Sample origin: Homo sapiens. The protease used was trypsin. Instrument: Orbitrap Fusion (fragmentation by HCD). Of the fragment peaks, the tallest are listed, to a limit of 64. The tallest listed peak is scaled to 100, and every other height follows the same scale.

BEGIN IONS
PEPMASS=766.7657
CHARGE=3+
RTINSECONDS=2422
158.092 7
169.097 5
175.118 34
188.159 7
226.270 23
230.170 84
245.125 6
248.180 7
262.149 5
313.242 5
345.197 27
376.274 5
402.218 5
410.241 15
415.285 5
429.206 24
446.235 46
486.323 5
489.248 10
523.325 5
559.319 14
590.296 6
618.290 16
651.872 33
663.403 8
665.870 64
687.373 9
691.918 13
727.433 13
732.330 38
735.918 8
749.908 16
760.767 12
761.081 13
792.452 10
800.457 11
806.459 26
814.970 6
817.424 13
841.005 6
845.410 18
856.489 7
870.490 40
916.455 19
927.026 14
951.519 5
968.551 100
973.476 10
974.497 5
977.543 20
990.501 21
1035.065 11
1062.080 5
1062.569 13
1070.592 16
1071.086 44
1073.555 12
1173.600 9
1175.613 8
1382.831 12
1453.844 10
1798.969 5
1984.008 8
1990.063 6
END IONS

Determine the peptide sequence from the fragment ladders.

For precursor m/z 766.7657 and charge 3+: neutral mass 2297.275 Da.

From a start of water plus a proton (19.018), the y ions read from the C-terminal end:
y1 175.118: +156.100 = R
y2 262.149: +87.031 = S
y4 446.235: +184.086 = a mass that would fit P + S
y5 559.319: +113.084 = L/I
y6 687.373: +128.054 = Q
y7 800.457: +113.084 = L/I
y9 968.551: +168.094 = a mass that would fit A + P
y11 1382.831: +414.280 = a mass that would fit G + K(+229.16)
The whole peptide (MH+) lies 915.45 above the last y ion, matching a gap, not read here

From the N-terminus, the b series, with one proton (1.007) as its origin:
b1 345.197: +344.190 = D with the terminal +229.16
b2 402.218: +57.021 = G
b3 489.248: +87.030 = S
b4 618.290: +129.042 = E
b5 732.330: +114.040 = N
b6 845.410: +113.080 = L/I
b7 916.455: +71.045 = A
b8 973.476: +57.021 = G

The complement of y 968.551 lies 357.26 from b 973.476: K(+229.16)

Combined: [+229.1629]-DGSENLAGK[+229.1629]<gap 168.094>LQL<gap 184.086>SR. These steps give only the mass of each gap. L stands for leucine or isoleucine, which have the same mass.

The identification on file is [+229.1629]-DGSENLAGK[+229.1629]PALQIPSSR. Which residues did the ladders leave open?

PA weighs 168.090, for the gap of 168.094.
PS weighs 184.085, for the gap of 184.086.
Whole peptide: calculated 2297.275 Da, measured 2297.275.

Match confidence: 0.99
Annotation: {"175.12": "y1", "262.15": "y2", "446.24": "y4", "559.32": "y5", "687.37": "y6", "800.46": "y7", "968.55": "y9", "663.40": "y10 2+", "1382.83": "y11", "691.92": "y11 2+", "1453.84": "y12", "727.43": "y12 2+", "841.01": "y14 2+", "977.54": "y17 2+", "345.20": "b1", "402.22": "b2", "489.25": "b3", "618.29": "b4", "732.33": "b5", "845.41": "b6", "916.46": "b7", "973.48": "b8", "665.87": "b9 2+", "749.91": "b11 2+", "806.46": "b12 2+", "870.49": "b13 2+", "927.03": "b14 2+", "1062.57": "b17 2+", "158.09": "y1-NH3", "245.13": "y2-NH3", "429.21": "y4-NH3", "951.52": "y9-NH3", "590.30": "a4", "817.42": "a6", "760.77": "p-H2O 3+", "761.08": "p-NH3 3+", "169.10": "internal PA", "410.24": "internal PALQ", "415.29": "internal GK[+229.1629]", "486.32": "internal AGK[+229.1629]", "523.33": "internal PALQI", "230.17": "intact tag"}